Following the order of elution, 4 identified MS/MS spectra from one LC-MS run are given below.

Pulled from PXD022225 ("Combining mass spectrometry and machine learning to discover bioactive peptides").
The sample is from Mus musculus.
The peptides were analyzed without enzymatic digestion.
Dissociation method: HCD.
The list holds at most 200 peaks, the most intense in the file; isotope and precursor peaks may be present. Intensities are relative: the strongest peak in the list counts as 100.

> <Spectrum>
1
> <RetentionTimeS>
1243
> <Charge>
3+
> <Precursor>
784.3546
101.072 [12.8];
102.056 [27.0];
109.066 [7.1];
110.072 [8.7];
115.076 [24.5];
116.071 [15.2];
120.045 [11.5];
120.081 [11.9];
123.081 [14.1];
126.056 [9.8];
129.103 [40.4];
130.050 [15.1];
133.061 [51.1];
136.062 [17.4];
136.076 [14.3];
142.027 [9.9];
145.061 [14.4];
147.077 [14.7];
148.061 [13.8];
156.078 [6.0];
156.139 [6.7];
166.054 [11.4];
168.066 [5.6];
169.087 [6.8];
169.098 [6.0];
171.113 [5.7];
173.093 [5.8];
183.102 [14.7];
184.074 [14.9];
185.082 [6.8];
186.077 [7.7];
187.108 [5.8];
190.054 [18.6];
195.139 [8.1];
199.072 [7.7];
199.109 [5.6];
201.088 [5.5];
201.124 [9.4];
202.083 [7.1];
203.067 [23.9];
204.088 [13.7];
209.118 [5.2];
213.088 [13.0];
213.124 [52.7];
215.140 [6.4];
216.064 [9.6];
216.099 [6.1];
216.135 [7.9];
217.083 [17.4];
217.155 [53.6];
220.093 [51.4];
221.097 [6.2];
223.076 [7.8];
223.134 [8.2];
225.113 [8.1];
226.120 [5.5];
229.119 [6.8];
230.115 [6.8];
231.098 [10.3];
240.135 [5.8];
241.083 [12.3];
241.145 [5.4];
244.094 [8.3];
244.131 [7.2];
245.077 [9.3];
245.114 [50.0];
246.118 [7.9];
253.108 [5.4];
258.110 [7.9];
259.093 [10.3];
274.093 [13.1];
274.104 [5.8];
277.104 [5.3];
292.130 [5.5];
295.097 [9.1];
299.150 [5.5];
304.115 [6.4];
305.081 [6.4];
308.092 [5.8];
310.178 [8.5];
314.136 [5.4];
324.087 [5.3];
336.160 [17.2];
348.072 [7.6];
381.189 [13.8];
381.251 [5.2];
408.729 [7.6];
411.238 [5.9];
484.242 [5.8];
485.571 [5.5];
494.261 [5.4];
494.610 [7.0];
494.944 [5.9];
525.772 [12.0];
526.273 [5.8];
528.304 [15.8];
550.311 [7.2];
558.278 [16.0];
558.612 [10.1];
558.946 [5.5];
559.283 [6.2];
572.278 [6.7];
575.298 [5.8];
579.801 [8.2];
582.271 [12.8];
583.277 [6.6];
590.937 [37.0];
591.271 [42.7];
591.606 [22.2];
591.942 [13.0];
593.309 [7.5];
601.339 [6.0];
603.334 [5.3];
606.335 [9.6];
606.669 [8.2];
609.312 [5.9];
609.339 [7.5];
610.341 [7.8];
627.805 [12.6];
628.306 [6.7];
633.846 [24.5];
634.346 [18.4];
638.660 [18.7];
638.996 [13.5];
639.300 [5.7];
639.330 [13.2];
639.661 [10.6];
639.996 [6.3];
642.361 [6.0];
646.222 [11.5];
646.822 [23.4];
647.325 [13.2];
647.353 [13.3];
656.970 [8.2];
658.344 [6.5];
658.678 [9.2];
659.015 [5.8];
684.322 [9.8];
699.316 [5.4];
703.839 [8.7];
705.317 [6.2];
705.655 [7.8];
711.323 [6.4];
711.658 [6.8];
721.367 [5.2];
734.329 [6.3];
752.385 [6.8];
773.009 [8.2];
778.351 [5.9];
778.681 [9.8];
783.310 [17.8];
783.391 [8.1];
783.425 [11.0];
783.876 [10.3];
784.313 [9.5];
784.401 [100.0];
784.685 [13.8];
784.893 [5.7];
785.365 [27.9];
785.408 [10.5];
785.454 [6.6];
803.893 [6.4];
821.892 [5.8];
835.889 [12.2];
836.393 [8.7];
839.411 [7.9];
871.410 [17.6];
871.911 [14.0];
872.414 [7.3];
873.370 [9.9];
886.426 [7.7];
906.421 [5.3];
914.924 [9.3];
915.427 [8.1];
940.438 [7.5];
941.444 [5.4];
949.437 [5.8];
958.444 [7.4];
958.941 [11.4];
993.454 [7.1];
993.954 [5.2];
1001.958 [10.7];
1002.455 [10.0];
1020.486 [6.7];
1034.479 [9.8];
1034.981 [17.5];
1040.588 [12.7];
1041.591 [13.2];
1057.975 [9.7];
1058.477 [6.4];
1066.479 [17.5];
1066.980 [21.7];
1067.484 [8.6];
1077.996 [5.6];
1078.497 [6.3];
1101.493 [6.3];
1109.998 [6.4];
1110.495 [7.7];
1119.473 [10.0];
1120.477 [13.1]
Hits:
* [+42.0106]-M[+15.9949]DFQHRPGGKTGSGGVASSSESN (0.90)
Modifications: acetylation on the N-terminus and oxidation on M1
Elemental formula: C94H147N31O38S
Calculated monoisotopic mass: 2350.0244 Da
Protein: Splicing factor 3A subunit 2 (Sf3a2, Q62203)
Species: Mus musculus
Peak annotations:
imm(Q)	101.072
imm(E)	102.056
imm(H)	110.072
imm(F)	120.081
y1	133.061
b1	190.054
y2-H2O	202.083
y2-NH3	203.067
y2	220.093
y2 M+1	221.097
b2-CH4SO	241.083
internal-SSE	304.115
b2	305.081
precursor-H2O+++	778.351
precursor-NH3+++	778.681
b16++	835.889
b16++ M+1	836.393
b17++	871.410
b17++ M+1	871.911
b17++ M+2	872.414
b6	873.370
y19++	886.426
b18-NH3++	906.421
b18++	914.924
b18++ M+1	915.427
b19-H2O++	949.437
b19++	958.444
b19++ M+1	958.941
b20-NH3++	993.454
b20-NH3++ M+1	993.954
b20++	1001.958
b20++ M+1	1002.455
b21-NH3++	1057.975
b21-NH3++ M+1	1058.477
b21++	1066.479
b21++ M+1	1066.980
b21++ M+2	1067.484
b22++	1109.998
b22++ M+1	1110.495

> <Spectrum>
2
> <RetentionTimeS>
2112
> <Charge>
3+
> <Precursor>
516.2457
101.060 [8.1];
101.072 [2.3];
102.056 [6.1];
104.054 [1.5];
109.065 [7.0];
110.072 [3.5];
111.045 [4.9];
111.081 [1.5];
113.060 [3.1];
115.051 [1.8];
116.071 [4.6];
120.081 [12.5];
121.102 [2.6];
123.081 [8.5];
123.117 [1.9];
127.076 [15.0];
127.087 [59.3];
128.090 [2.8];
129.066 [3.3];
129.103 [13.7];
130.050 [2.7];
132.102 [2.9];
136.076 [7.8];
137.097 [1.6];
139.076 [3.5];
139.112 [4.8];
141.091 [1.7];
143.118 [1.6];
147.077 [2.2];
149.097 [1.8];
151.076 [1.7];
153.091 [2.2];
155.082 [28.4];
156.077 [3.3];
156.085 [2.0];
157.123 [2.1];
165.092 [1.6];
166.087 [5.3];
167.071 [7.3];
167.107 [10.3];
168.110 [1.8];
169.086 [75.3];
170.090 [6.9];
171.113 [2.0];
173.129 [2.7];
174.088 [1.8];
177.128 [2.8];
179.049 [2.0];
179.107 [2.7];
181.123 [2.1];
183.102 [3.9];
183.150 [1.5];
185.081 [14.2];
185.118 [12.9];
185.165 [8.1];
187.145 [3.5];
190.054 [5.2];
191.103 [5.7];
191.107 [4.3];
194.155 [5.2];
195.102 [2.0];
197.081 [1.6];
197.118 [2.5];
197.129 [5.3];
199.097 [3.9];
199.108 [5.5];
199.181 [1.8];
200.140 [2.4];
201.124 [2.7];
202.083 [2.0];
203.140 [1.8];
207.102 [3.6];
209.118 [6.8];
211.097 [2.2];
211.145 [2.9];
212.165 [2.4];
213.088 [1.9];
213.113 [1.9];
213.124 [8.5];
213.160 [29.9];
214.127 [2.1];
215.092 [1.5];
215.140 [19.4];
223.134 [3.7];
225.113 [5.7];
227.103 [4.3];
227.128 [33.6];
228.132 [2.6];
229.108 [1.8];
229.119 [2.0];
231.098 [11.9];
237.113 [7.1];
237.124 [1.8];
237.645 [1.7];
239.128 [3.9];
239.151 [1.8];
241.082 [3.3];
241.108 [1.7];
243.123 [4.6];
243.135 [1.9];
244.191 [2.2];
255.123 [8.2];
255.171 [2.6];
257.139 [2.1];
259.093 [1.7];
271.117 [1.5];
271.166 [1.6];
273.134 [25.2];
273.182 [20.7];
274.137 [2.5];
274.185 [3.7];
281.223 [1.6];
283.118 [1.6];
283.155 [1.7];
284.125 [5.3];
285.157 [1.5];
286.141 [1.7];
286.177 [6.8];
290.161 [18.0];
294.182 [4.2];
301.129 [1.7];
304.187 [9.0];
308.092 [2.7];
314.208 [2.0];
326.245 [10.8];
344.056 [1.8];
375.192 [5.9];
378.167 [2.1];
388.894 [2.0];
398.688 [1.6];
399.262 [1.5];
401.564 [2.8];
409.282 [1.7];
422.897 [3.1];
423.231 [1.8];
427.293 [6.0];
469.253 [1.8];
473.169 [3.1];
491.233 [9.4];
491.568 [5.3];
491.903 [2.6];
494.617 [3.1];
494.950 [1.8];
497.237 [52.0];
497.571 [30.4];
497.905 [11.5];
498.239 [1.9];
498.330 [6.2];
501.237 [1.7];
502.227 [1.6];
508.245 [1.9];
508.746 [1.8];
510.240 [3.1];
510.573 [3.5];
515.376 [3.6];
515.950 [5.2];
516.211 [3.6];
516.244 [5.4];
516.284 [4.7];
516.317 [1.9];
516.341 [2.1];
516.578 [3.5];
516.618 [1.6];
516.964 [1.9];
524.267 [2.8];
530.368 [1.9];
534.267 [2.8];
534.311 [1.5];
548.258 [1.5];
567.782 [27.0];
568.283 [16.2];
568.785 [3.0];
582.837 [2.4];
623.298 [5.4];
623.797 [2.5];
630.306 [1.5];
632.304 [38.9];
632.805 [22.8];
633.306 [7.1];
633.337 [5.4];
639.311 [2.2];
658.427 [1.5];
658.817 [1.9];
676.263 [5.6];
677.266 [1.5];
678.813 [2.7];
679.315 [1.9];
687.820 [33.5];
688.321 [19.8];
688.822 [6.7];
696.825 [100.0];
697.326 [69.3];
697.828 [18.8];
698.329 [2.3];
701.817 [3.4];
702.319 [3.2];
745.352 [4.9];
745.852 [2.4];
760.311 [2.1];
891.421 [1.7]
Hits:
* GPEESREEVRFPD (0.99)
Modifications: none
Elemental formula: C65H99N19O25
Calculated monoisotopic mass: 1545.7059 Da
Protein: Secretogranin-1 (Chgb, P16014)
Species: Mus musculus
Peak annotations:
imm(E)	102.056
imm(F)	120.081
a2	127.087
a2 M+1	128.090
b2	155.082
b2 M+1	156.085
y2-H2O	213.088
y2	231.098
b3	284.125
y3	378.167
y12+++	497.237
y12+++ M+1	497.571
y12+++ M+2	497.905
y12+++ M+3	498.239
internal-EESR	502.227
precursor-H2O+++	510.240
precursor-NH3+++	510.573
precursor+++	516.244
y8++	524.267
y4	534.267
y9++	567.782
y9++ M+1	568.283
y9++ M+2	568.785
y10-H2O++	623.298
y10-H2O++ M+1	623.797
y10++	632.304
y10++ M+1	632.805
y10++ M+2	633.306
y5	633.337
b11++	658.817
y11-H2O++	687.820
y11-H2O++ M+1	688.321
y11-H2O++ M+2	688.822
y11++	696.825
y11++ M+1	697.326
y11++ M+2	697.828
y11++ M+3	698.329
y12++	745.352
y12++ M+1	745.852
y7	891.421

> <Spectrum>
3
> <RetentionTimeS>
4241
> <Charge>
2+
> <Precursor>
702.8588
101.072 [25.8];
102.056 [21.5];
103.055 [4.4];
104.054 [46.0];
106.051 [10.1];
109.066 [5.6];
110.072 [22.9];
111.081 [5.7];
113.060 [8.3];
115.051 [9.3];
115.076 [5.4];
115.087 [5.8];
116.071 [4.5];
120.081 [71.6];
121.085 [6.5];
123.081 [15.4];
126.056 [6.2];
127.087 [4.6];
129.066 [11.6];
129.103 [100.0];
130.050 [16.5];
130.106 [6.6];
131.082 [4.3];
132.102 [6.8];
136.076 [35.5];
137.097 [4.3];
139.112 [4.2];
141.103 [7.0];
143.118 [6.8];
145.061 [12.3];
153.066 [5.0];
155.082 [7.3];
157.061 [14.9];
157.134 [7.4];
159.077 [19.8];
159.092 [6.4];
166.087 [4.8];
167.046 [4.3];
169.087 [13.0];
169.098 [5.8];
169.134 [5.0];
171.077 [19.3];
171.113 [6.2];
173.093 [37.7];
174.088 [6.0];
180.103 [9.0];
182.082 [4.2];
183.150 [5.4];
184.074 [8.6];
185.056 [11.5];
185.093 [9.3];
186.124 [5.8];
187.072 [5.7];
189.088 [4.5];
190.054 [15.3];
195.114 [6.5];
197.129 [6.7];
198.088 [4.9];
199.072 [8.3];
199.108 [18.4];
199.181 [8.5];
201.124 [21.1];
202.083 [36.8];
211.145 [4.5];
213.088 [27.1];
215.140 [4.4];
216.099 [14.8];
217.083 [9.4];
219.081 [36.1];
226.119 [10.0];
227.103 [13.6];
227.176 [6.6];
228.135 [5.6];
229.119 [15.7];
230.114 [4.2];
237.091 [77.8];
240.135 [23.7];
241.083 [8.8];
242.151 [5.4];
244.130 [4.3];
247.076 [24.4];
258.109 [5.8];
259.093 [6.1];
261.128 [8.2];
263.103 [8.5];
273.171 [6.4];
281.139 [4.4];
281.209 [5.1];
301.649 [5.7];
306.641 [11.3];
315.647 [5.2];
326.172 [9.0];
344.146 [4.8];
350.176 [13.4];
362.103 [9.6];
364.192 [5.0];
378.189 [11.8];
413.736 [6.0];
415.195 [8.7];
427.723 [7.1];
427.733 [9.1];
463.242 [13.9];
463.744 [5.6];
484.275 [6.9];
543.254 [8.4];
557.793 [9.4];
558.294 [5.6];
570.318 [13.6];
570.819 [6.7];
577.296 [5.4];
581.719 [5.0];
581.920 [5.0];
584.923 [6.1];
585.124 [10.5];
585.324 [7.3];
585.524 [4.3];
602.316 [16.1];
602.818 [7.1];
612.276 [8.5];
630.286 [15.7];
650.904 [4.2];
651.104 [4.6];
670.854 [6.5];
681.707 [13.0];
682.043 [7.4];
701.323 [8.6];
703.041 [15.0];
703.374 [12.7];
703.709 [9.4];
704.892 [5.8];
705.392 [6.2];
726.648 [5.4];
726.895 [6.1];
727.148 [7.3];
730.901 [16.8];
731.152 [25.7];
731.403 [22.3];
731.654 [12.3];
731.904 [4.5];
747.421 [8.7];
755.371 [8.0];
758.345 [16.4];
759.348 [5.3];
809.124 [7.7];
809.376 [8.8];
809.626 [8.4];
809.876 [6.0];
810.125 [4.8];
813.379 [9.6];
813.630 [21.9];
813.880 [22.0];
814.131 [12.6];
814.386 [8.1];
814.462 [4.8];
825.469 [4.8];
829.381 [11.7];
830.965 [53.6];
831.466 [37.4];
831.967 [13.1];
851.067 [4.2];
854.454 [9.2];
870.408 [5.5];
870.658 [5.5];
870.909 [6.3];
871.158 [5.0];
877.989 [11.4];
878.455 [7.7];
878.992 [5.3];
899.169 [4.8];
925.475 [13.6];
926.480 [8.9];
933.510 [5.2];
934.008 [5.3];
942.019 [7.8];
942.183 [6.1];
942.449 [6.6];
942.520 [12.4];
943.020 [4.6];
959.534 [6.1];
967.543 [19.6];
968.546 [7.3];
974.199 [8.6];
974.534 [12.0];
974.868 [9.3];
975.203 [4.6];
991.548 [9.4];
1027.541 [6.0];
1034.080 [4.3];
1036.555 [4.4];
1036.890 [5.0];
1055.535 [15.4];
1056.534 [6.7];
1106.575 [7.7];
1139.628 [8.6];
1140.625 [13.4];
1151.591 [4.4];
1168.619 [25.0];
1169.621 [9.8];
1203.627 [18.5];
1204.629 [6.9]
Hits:
* SNPDLMRQLIM[+15.9949]A (0.99)
Modifications: oxidation on M11
Elemental formula: C58H101N17O19S2
Calculated monoisotopic mass: 1403.6901 Da
Peak annotations:
imm(Q)	101.072
imm(M)	104.054
y2-CH4SO	173.093
a2	174.088
b2-H2O	184.074
b2-NH3	185.056
b2	202.083
y2-H2O	219.081
y2	237.091
y3	350.176
y10-CH4SO++	570.318
y10-CH4SO++ M+1	570.819
y10++	602.316
y10++ M+1	602.818
precursor-CH4SO++	670.854
y6	747.421
y7-CH4SO	814.462
y7	878.455
b8	942.449
y8	991.548
a9	1027.541
b9	1055.535
b9 M+1	1056.534
y9	1106.575
y10-CH4SO	1139.628
a10	1140.625
b10-NH3	1151.591
b10	1168.619
b10 M+1	1169.621
y10	1203.627
y10 M+1	1204.629

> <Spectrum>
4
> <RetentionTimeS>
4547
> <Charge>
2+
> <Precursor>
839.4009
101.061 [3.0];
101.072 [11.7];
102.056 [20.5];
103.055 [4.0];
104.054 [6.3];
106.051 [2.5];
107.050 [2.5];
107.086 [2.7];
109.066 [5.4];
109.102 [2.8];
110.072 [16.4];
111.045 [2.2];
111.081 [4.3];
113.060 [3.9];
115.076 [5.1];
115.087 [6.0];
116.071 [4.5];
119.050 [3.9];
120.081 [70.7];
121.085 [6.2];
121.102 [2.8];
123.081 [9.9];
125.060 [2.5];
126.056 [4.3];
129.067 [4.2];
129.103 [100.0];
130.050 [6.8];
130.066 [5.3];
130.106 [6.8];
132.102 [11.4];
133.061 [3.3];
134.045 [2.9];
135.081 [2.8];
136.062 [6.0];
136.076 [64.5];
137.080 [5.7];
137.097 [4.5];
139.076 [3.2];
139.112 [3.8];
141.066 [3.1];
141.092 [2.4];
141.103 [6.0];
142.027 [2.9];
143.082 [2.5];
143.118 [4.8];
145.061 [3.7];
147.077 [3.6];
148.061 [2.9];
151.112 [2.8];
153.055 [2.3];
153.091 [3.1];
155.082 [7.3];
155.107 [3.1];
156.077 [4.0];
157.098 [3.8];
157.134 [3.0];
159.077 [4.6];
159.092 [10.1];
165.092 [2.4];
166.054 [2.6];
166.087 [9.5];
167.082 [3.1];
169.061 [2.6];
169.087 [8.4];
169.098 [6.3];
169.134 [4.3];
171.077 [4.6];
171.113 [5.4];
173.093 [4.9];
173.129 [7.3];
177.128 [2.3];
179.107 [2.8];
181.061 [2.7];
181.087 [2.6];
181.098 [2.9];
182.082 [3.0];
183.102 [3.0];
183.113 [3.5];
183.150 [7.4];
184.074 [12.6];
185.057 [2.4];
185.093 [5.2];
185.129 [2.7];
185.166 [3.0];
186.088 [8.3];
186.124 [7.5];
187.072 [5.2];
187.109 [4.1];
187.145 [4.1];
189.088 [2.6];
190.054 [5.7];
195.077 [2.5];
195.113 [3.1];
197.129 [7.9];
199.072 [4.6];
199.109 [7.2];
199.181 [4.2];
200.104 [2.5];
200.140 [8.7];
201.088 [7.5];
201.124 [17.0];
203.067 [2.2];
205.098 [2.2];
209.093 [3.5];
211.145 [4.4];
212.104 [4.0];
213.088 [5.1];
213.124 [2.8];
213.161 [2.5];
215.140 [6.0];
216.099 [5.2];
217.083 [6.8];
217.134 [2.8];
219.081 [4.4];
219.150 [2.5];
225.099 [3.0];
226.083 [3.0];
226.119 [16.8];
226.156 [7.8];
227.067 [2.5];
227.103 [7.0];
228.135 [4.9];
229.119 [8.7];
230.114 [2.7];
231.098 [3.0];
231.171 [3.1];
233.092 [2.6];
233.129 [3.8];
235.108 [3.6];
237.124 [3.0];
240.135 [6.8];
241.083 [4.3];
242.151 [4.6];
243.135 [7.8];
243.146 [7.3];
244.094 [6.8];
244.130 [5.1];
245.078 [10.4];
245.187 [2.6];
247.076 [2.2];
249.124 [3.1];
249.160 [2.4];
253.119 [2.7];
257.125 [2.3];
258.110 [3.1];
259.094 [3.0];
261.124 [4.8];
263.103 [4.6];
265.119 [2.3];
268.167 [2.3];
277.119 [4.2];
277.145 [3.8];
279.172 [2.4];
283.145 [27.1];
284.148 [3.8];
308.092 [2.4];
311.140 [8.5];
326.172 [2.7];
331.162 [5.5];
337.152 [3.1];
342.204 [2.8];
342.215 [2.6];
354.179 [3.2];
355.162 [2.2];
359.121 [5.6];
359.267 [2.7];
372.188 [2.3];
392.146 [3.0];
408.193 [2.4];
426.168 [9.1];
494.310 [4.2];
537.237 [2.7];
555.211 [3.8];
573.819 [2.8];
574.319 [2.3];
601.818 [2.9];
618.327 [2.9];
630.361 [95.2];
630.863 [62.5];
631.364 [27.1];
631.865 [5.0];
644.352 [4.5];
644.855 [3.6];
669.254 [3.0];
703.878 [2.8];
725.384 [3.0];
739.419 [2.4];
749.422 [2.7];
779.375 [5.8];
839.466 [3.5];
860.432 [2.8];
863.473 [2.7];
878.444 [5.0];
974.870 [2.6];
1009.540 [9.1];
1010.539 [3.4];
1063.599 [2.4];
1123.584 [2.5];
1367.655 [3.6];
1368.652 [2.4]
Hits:
* YFDENPYFENKVL (0.90)
Modifications: none
Elemental formula: C80H108N16O24
Calculated monoisotopic mass: 1676.7722 Da
Peak annotations:
imm(E)	102.056
imm(F)	120.081
imm(F) M+1	121.085
y1	132.102
imm(Y)	136.076
imm(Y) M+1	137.080
y2-H2O	213.161
y2	231.171
a2	283.145
a2 M+1	284.148
b2	311.140
internal-NKV	342.215
internal-ENK-H2O	354.179
internal-DEN	359.121
y3	359.267
internal-ENK	372.188
internal-FDE	392.146
internal-PYF	408.193
b3	426.168
internal-PYFE	537.237
b4	555.211
b5	669.254
y6	749.422
internal-PYFENK	779.375
y8	1009.540
y8 M+1	1010.539
y9	1123.584
y11	1367.655
y11 M+1	1368.652